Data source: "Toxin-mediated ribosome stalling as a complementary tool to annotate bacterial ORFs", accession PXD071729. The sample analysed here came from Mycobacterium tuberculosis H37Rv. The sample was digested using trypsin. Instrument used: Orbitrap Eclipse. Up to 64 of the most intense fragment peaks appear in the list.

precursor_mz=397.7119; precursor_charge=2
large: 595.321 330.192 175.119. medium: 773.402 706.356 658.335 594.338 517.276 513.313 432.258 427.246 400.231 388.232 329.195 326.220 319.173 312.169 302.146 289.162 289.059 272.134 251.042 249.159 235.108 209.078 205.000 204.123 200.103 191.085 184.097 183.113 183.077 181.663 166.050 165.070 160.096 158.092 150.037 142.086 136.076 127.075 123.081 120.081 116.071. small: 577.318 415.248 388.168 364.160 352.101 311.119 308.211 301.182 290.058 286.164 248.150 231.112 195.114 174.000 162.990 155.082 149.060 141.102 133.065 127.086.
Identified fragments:
| m/z | ion |
|---|---|
| 175.12 | y1 +R |
| 319.17 | y3 +SG |
| 432.26 | y4 +L |
| 595.32 | y5 +Y |
| 200.10 | b2 +AQ |
| 158.09 | y1-NH3 |
| 302.15 | y3-NH3 |
| 289.16 | y5-H2O++ |
| 706.36 | y6-NH3 |
| 183.08 | b2-NH3 |
| 136.08 | imm(Y) |
Interpretation: AQYLSGR, confident
Modified residues: none; Monoisotopic mass: 793.4083 Da; Precursor error: +1.3 ppm; Matched intensity: 30%; Taxon: Mycobacterium tuberculosis; Neutral mass: 793.409 Da; Stretches of unproven order: A1-Q2, S5-G6